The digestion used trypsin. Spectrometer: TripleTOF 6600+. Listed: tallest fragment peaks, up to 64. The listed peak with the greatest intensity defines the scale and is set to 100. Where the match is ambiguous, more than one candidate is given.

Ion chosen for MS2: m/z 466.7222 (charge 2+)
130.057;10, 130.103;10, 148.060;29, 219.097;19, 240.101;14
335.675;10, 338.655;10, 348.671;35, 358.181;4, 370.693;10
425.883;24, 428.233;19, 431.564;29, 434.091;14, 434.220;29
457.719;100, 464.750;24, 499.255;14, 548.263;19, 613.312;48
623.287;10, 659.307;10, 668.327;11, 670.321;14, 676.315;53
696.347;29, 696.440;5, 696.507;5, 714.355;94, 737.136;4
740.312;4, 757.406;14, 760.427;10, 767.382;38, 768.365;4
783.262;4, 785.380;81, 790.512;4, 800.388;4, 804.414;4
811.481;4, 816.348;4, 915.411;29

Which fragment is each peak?
148.06: y1, 219.10: y2, 428.23: b4, 499.26: b5, 613.31: b6, 714.36: b7, 785.38: b8, 696.35: b7-H2O, 348.67: b7-H2O++, 767.38: b8-H2O, 768.37: b8-NH3, 457.72: precursor-H2O++

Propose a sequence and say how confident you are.
RAEAANTAE
Reliability: very likely

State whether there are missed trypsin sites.
1 left uncut: after R1.

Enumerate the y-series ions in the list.
y1 and y2.

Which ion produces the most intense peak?
The peak at m/z 457.719 belongs to precursor-H2O++, i.e. the whole peptide after loss of water.

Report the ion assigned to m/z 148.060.
m/z 148.060 is assigned as y1, that is, the last residue (E), charge 1+.